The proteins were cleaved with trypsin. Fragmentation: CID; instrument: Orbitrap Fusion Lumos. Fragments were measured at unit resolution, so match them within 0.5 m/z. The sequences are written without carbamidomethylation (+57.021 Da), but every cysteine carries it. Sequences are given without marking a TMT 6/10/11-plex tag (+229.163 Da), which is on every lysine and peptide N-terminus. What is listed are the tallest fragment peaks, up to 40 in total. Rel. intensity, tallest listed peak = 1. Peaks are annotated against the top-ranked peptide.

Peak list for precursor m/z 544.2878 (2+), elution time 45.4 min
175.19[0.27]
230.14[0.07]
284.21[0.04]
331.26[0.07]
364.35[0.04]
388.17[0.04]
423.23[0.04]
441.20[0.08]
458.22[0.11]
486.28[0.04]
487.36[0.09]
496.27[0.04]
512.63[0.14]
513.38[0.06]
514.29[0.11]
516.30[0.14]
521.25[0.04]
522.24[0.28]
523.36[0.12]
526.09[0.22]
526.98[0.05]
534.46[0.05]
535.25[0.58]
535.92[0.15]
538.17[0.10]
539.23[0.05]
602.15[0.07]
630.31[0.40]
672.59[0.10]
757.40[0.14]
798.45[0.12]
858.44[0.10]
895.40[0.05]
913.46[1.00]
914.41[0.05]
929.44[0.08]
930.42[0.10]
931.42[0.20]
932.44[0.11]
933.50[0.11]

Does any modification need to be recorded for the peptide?
No, none.

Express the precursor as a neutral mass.
First m/z − 1.00728, then × 2: 1086.561 Da.

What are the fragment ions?
ion	m/z
y1	175.19
y4	458.22
y7	757.40
b1	331.26
b2	388.17
b3	516.30
b4	630.31
b6	798.45
b7	913.46
y4-NH3	441.20
b7-H2O	895.40
p-H2O^2+	535.25
b7 isotope	914.41

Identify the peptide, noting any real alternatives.
TGQNPADR
Estimated probability: 0.99

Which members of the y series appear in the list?
y1, y4 and y7.

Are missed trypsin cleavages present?
Missed cleavages: none.

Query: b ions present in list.
b1, b2, b3, b4, b6 and b7.

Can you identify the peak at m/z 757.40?
m/z 757.40 is assigned as y7, that is, the last 7 residues (GQNPADR), charge 1+.